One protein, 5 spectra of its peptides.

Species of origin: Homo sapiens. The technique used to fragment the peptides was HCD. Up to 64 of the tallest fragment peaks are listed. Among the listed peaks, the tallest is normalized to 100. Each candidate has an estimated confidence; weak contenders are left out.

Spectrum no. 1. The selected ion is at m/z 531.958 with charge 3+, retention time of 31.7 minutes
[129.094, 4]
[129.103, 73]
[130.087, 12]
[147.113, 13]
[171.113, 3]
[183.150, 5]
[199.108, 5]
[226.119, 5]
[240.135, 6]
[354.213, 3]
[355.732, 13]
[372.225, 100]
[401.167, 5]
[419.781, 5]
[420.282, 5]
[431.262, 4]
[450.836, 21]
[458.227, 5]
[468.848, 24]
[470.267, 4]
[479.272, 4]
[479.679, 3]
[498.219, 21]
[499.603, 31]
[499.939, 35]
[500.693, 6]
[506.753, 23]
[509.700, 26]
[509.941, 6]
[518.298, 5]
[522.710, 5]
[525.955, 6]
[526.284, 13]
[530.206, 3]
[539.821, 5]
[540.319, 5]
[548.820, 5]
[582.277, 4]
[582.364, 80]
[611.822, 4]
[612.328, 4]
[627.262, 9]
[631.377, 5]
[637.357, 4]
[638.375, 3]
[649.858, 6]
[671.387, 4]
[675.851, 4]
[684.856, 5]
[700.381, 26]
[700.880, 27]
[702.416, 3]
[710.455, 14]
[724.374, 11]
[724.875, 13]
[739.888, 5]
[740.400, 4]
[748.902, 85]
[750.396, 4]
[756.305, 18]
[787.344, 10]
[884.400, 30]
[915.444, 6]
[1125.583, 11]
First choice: PPTSDEEKKPIPGAK (high)
Identified fragments: 372.225 (y4), 748.902 (y14(2+)), 582.364 (y6), 129.103 (y1-18), 499.939 (y14(3+) iso1), 499.603 (y14(3+)), 884.400 (b8), 700.880 (y13(2+) iso1), 700.381 (y13(2+)), 506.753 (b9(2+)), 498.219 (b5), 756.305 (b7), 710.455 (y7), 147.113 (y1), 724.875 (b14(2+) iso1), 355.732 (y7(2+)), 526.284 (p-17(3+)), 130.087 (y1-17), 724.374 (b14(2+)), 627.262 (b6), 525.955 (p-18(3+)), 649.858 (y12(2+)), 540.319 (y10-18(2+) iso1), 420.282 (y8(2+) iso1), 419.781 (y8(2+)), 739.888 (y14-18(2+)), 539.821 (y10-18(2+)), 401.167 (internal-PTSD), 226.119 (internal-PGA), 548.820 (y10(2+)), 199.108 (internal-PT), 740.400 (y14-17(2+)), 612.328 (b11(2+) iso1), 611.822 (b11(2+)), 530.206 (internal-PTSDE), 354.213 (y4-18), 171.113 (internal-PT-28)

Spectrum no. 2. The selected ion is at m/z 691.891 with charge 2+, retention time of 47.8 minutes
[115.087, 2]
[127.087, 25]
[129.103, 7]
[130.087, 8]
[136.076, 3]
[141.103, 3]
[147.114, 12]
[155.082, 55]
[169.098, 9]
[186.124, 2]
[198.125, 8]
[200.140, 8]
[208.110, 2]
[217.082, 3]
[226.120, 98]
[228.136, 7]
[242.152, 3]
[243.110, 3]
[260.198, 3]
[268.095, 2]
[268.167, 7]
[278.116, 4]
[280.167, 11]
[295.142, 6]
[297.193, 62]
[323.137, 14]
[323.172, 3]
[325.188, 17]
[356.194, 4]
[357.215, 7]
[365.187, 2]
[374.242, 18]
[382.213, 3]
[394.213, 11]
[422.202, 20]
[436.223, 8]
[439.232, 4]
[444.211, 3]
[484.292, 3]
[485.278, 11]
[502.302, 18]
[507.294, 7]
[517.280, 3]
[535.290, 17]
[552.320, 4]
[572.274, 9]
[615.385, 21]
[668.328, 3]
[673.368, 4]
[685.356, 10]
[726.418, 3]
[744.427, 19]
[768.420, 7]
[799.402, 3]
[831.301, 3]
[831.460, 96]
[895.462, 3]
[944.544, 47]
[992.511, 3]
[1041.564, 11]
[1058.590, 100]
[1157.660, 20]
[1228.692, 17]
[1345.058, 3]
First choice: GPAVNLSEIQNIK (high)
Identified fragments: 1058.590 (y9), 226.120 (b3), 831.460 (y7), 297.193 (a4), 155.082 (b2), 944.544 (y8), 127.087 (a2), 615.385 (y5), 1157.660 (y10), 422.202 (b5-17), 744.427 (y6), 374.242 (y3), 502.302 (y4), 1228.692 (y11), 535.290 (b6-17), 325.188 (b4), 147.114 (y1), 485.278 (y4-17), 1041.564 (y9-17), 169.098 (internal-PA), 200.140 (internal-NL-28), 198.125 (a3), 130.087 (y1-17), 228.136 (internal-NL), 129.103 (y1-18), 357.215 (y3-17), 268.167 (internal-PAV), 356.194 (internal-IQN), 552.320 (b6), 439.232 (b5), 484.292 (y4-18), 260.198 (y2), 243.110 (internal-QN), 444.211 (internal-NLSE), 242.152 (internal-IQ), 141.103 (internal-PA-28), 382.213 (internal-PAVN), 217.082 (internal-SE), 726.418 (y6-18), 992.511 (b10-17), 208.110 (b3-18)

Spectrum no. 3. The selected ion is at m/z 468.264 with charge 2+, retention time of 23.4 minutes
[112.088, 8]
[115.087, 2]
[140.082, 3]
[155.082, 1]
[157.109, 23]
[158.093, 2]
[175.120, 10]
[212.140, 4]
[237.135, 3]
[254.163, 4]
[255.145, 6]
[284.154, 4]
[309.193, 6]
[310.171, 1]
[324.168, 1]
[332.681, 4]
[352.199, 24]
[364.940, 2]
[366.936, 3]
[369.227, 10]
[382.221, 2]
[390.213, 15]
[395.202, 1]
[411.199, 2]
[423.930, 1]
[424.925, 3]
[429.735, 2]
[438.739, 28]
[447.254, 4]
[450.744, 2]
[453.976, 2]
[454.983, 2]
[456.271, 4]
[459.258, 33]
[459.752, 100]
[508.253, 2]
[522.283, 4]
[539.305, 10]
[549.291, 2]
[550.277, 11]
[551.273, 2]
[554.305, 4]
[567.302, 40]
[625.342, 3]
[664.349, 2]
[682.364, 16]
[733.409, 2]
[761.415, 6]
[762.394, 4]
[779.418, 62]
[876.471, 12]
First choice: RPGAGQPPR (high)
Identified fragments: 459.752 (p-17(2+)), 779.418 (y8), 567.302 (b6), 459.258 (p-18(2+)), 352.199 (y3-17), 157.109 (y1-18), 682.364 (y7), 390.213 (y8(2+)), 550.277 (b6-17), 369.227 (y3), 175.120 (y1), 539.305 (a6), 112.088 (immonium R-17), 255.145 (y2-17), 761.415 (b8), 762.394 (y8-17), 254.163 (b2), 332.681 (b7(2+)), 554.305 (y5), 284.154 (b6(2+)), 237.135 (b2-17), 625.342 (y6), 549.291 (b6-18), 411.199 (internal-PGAGQ), 382.221 (b4), 508.253 (internal-PGAGQP), 733.409 (a8), 664.349 (b7), 158.093 (y1-17), 324.168 (b7-17(2+)), 155.082 (internal-PG)

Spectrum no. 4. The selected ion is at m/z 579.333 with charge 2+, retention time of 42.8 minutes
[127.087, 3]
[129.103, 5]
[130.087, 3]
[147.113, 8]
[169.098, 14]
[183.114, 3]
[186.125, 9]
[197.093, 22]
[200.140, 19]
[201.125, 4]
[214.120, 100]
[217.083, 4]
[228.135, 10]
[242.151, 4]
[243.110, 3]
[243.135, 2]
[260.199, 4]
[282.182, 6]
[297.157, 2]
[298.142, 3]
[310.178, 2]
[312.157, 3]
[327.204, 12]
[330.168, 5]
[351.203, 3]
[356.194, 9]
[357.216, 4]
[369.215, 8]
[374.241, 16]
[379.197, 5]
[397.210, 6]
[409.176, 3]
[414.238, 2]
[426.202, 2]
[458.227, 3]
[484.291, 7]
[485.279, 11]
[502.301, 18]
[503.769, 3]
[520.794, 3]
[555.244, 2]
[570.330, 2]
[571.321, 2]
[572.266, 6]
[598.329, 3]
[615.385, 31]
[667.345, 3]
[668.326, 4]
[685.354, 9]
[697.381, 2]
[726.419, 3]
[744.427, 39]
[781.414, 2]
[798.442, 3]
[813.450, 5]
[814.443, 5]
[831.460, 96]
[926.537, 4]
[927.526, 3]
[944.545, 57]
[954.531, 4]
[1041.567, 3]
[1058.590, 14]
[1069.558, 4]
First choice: VNLSEIQNIK (high)
Identified fragments: 214.120 (b2), 831.460 (y7), 944.545 (y8), 744.427 (y6), 615.385 (y5), 197.093 (b2-17), 200.140 (internal-NL-28), 502.301 (y4), 374.241 (y3), 1058.590 (y9), 327.204 (b3), 485.279 (y4-17), 228.135 (internal-NL), 356.194 (internal-IQN), 186.125 (a2), 147.113 (y1), 484.291 (y4-18), 397.210 (b4-17), 129.103 (y1-18), 813.450 (y7-18), 330.168 (internal-LSE), 260.199 (y2), 217.083 (internal-SE), 357.216 (y3-17), 242.151 (internal-IQ), 926.537 (y8-18), 201.125 (internal-LS), 130.087 (y1-17), 1041.567 (y9-17), 726.419 (y6-18), 183.114 (internal-LS-18), 243.110 (internal-QN), 520.794 (y9-18(2+)), 927.526 (y8-17), 458.227 (internal-SEIQ), 312.157 (internal-LSE-18), 570.330 (p-18(2+)), 414.238 (b4), 243.135 (internal-EI), 310.178 (b3-17)

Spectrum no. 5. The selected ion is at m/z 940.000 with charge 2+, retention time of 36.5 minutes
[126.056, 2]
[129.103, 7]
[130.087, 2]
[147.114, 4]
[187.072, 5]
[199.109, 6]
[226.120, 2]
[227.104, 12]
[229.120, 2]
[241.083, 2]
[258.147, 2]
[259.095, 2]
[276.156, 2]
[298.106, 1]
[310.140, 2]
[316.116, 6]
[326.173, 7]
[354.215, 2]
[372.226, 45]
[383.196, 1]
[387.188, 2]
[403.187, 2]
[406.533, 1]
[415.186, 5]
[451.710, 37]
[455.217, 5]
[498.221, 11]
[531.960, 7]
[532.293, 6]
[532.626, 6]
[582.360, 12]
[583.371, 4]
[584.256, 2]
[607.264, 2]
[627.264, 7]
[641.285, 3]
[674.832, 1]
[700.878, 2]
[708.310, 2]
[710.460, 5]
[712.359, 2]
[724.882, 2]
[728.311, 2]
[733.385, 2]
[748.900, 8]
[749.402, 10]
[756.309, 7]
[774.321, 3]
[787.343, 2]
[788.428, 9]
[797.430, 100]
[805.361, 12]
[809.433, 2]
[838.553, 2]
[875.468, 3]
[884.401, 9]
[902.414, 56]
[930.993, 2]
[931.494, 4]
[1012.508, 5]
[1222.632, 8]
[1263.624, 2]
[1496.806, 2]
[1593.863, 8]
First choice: EGVPPTSDEEKKPIPGAK (high)
Identified fragments: 797.430 (y15(2+)), 372.226 (y4), 582.360 (y6), 498.221 (internal-PPTSD), 749.402 (y14(2+) iso1), 788.428 (y15-18(2+)), 748.900 (y14(2+)), 1593.863 (y15), 129.103 (y1-18), 627.264 (internal-PPTSDE), 199.109 (internal-PT), 710.460 (y7), 187.072 (b2), 147.114 (y1), 931.494 (p-17(2+)), 875.468 (y17(2+)), 838.553 (y8), 226.120 (internal-PGA), 241.083 (internal-EE-18), 258.147 (a3), 930.993 (p-18(2+)), 1496.806 (y14), 259.095 (internal-EE), 354.215 (y4-18), 387.188 (internal-EEK), 130.087 (y1-17), 383.196 (b4)

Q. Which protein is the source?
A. Small muscular protein (SMPX, Q9UHP9).

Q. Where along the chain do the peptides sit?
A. RPGAGQPPR (26-34), EGVPPTSDEEKKPIPGAK (44-61), PPTSDEEKKPIPGAK (47-61), GPAVNLSEIQNIK (65-77), VNLSEIQNIK (68-77).

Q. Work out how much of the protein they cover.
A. Coverage = 40/88 residues = 45%.